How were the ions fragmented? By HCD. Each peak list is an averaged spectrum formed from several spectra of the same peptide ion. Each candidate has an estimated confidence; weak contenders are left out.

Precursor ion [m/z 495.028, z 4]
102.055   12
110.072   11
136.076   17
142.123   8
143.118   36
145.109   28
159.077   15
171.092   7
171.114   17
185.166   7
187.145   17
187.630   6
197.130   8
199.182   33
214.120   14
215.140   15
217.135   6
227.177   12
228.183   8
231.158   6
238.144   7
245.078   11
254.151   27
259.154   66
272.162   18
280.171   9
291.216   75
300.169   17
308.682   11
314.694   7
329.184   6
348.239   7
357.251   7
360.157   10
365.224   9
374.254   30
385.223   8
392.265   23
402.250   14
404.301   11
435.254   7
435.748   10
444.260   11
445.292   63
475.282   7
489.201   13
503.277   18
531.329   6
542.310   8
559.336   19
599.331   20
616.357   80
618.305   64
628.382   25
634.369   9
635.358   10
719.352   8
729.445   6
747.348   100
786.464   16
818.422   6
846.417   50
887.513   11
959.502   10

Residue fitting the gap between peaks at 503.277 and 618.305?
The gap comes to 115.028. The residue that fits is aspartate (D), residue mass 115.027.

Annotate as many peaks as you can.
747.35 b5; 616.36 y5-H2O; 291.22 y1; 259.15 b1; 618.31 b4; 445.29 y3-H2O; 846.42 b6; 143.12 int(GL-CO); 199.18 int(II-CO); 374.25 y2-H2O; 145.11 cleaved tag; 254.15 int(ITG-H2O); 392.27 y2; 559.34 y4-H2O; 272.16 int(ITG); 503.28 b3; 171.11 int(GL); 187.15 int(IT-CO); 786.46 y7-H2O; 159.08 int(TG); 215.14 int(IT); 489.20 int(PFDE); 102.06 immonium E; 227.18 int(II); 308.68 y5-H2O++; 245.08 int(DE); 887.51 y8-H2O; 444.26 y8-H2O++; 959.50 b7; 360.16 int(PFD); 365.22 y6-H2O++; 634.37 y5; 280.17 y4-H2O++; 719.35 a5; 197.13 int(IT-H2O); 475.28 a3; 187.63 y2-H2O++; 818.42 a6; 231.16 a1; 329.18 int(TGLG); 729.45 y6-H2O

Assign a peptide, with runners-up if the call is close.
[iTRAQ4plex]-NPFDEVIITGLGNATK[iTRAQ4plex] - 99%